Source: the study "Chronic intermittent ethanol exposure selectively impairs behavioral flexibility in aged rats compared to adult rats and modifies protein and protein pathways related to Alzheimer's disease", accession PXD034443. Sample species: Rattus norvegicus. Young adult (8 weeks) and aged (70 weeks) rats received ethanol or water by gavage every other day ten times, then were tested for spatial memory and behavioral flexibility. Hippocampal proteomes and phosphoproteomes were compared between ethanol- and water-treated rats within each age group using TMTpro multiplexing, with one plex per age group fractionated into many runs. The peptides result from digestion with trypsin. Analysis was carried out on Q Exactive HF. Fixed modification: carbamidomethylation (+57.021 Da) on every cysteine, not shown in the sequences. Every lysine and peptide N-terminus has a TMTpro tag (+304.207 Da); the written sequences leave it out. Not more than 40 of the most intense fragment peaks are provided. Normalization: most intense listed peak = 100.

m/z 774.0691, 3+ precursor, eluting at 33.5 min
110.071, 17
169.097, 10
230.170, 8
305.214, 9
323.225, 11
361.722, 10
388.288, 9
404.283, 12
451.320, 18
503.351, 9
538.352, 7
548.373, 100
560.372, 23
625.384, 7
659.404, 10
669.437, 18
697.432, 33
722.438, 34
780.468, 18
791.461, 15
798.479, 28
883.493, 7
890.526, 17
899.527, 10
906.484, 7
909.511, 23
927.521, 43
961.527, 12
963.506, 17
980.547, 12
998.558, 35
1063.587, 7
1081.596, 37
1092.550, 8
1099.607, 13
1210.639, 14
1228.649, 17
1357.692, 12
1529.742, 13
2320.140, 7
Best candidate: VVGHTEATEEGDNEPK
Est. probability: 0.99
Modifications: only the fixed ones
Theoretical neutral mass: 2319.1840 Da
Precursor mass error: +0.6 ppm
Share of listed intensity explained: 79%
Bonds covered: 14 of 15
Protein match: Shroom family member 4 (Shroom4, F1LVL5)
Protein positions: 547-562
Measured neutral mass: 2319.185 Da
Fragment assignments:
110.071	Imm-H
305.214	intact tag
404.283	b1
451.320	y1
503.351	b2
548.373	y2
560.372	b3
659.404	y3-H2O
669.437	a4
697.432	b4
780.468	b5-H2O
791.461	y4
798.479	b5
899.527	a6
906.484	y5
909.511	b6-H2O
927.521	b6
963.506	y6
980.547	b7-H2O
998.558	b7
1081.596	b8-H2O
1092.550	y7
1099.607	b8
1210.639	b9-H2O
1228.649	b9
1357.692	b10
1529.742	b12